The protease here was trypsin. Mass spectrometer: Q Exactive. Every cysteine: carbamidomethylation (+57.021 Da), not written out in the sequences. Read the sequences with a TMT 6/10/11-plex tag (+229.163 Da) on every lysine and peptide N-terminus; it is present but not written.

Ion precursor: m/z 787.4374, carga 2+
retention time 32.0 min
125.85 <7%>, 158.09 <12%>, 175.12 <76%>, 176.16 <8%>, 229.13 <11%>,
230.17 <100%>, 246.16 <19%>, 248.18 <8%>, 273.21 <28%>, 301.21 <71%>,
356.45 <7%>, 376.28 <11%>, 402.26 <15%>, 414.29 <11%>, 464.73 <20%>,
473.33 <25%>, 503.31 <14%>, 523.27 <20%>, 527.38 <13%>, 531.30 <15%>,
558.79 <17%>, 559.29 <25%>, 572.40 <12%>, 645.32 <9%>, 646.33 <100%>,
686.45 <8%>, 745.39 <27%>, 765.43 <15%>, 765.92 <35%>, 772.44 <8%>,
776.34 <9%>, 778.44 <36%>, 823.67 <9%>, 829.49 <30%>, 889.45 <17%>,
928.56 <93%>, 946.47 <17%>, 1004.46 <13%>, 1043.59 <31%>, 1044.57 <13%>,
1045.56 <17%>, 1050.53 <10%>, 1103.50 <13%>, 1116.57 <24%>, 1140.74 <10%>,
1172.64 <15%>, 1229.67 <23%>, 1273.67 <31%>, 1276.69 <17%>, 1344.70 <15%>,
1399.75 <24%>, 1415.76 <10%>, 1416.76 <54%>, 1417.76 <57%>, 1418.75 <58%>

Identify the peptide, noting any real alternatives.
ATEDVGSGVALVAR
Confidence: 99%

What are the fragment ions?
175.12 → y1
246.16 → y2
829.49 → y9
928.56 → y10
1043.59 → y11
1172.64 → y12
1273.67 → y13
301.21 → b1
402.26 → b2
531.30 → b3
646.33 → b4
745.39 → b5
889.45 → b7
946.47 → b8
1116.57 → b10
1229.67 → b11
158.09 → y1-NH3
229.13 → y2-NH3
273.21 → a1
503.31 → a3
778.44 → precursor-H2O^2
230.17 → cleaved tag

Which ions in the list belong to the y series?
y1, y2, y9, y10, y11, y12 and y13.